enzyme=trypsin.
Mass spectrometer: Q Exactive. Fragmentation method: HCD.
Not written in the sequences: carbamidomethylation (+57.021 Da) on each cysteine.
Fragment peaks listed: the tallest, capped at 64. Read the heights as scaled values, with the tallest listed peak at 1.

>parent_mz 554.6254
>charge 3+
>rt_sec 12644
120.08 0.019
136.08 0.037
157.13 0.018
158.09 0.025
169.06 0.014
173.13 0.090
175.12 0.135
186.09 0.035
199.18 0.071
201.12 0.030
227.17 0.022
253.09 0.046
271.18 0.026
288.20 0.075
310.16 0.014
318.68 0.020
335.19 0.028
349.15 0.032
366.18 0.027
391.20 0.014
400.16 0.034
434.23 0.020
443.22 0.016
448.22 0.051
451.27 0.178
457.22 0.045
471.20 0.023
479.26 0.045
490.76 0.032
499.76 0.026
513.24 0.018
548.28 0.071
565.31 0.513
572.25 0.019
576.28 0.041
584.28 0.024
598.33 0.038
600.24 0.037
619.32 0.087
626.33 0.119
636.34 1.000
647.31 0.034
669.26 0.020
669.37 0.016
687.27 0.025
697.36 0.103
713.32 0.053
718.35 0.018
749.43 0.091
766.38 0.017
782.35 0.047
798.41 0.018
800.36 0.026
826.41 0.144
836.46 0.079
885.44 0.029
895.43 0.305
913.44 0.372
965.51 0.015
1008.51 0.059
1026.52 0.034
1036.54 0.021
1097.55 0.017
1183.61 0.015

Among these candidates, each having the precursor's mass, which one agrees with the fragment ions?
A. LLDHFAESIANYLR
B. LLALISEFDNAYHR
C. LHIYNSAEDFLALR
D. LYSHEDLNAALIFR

A
How many b and y ions match? 21 for A, 3 for B, 2 for C and 1 for D.

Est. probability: 99%
Peak identities: 175.12 y1+, 288.20 y2+, 451.27 y3+, 565.31 y4+, 636.34 y5+, 318.68 y5++, 749.43 y6+, 836.46 y7+, 965.51 y8+, 1036.54 y9+, 1183.61 y10+, 718.35 y12++, 227.17 b2+, 479.26 b4+, 626.33 b5+, 697.36 b6+, 826.41 b7+, 913.44 b8+, 457.22 b8++, 1026.52 b9+, 1097.55 b10+, 158.09 y1-NH3+, 271.18 y2-NH3+, 548.28 y4-NH3+, 619.32 y5-NH3+, 310.16 y5-NH3++, 766.38 y13-NH3++, 895.43 b8-H2O+, 448.22 b8-H2O++, 1008.51 b9-H2O+, 199.18 a2+, 598.33 a5+, 669.37 a6+, 798.41 a7+, 885.44 a8+, 173.13 SI-CO internal, 186.09 AN internal, 201.12 SI internal, 253.09 DH internal, 349.15 ANY internal, 366.18 LDH internal, 391.20 NYL internal, 400.16 DHF internal, 471.20 DHFA internal, 513.24 LDHF internal, 120.08 imm(F), 136.08 imm(Y)